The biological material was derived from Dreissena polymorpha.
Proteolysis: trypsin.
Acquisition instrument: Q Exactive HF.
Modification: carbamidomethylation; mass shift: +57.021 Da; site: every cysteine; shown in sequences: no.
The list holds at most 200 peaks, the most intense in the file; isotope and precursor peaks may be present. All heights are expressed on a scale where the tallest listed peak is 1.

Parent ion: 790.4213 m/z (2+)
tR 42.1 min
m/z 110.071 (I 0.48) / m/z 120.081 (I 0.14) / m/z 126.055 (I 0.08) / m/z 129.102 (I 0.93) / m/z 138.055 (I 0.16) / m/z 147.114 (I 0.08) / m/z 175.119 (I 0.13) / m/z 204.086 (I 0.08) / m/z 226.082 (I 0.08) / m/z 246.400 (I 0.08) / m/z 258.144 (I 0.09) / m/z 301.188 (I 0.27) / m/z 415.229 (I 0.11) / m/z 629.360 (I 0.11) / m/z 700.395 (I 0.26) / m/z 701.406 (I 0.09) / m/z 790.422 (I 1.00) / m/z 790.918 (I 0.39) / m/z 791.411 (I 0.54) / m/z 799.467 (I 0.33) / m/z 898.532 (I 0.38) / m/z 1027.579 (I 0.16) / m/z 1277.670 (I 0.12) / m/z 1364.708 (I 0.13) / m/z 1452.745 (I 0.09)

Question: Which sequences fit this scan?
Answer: {"KSSSYEVVATLNGPK": "secure, 99%"}

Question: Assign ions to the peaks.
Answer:
ion	m/z
y1	147.114
y3	301.188
y4	415.229
y6	629.360
y7	700.395
y8	799.467
y9	898.532
y10	1027.579
y12	1277.670
y13	1364.708
y1-H2O	129.102
p(2+)	790.422
p(2+) M+1	790.918